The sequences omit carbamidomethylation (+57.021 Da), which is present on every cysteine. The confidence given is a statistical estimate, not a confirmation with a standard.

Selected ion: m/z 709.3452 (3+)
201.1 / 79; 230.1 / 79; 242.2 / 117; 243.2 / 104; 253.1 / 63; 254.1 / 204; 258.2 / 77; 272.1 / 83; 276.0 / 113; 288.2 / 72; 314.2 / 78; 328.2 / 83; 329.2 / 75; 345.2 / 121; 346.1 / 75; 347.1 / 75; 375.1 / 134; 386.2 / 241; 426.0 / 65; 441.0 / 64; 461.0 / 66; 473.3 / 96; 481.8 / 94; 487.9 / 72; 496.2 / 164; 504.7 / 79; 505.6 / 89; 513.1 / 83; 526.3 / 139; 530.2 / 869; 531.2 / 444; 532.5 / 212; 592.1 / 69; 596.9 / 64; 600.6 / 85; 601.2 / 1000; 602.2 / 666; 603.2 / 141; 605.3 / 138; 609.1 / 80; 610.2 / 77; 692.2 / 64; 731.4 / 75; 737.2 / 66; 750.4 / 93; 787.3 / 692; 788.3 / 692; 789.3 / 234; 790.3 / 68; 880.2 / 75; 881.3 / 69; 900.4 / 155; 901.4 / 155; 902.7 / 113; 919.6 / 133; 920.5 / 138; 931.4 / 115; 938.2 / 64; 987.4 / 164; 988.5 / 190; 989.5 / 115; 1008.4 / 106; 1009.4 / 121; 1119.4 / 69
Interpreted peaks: y2 = 288.2, y3 = 345.2, y4 = 473.3, y5 = 530.2, y6 = 601.2, y7 = 787.3, y8 = 900.4, y9 = 987.4, b3 = 272.1, b8 = 880.2, b9 = 1008.4, b9++ = 504.7, y3-NH3 = 328.2, y5-NH3 = 513.1, b3-H2O = 254.1
Candidates: {"ASLQNNHDQMSLWAGQGIR": 0.99}
Molecular formula: C89H140N30O29S; Calculated mass: 2125.0123 Da; Matched intensity: 37%; Backbone bonds with an ion: 11 of 18; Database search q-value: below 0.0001; Protein match: Probable nitronate monooxygenase (yrpB, O05413); Position in protein: 307-325; Protein's organism: Bacillus subtilis; Stretches of unproven order: A1-L3, Q4-D8, I18-R19

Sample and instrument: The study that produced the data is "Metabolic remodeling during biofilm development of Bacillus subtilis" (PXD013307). Sample origin: Bacillus subtilis subsp. subtilis NCIB 3610 = ATCC 6051 = DSM 10. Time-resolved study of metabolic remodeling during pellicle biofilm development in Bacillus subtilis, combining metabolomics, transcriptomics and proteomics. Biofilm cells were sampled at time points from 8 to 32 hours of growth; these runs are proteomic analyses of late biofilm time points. Sample details: strain: NCIB 3610; material: pellicle biofilm cells; time: 28 h. The proteins had been digested by trypsin. The fragmentation method was HCD. Fragment masses are of low resolution, good to about 0.5 m/z.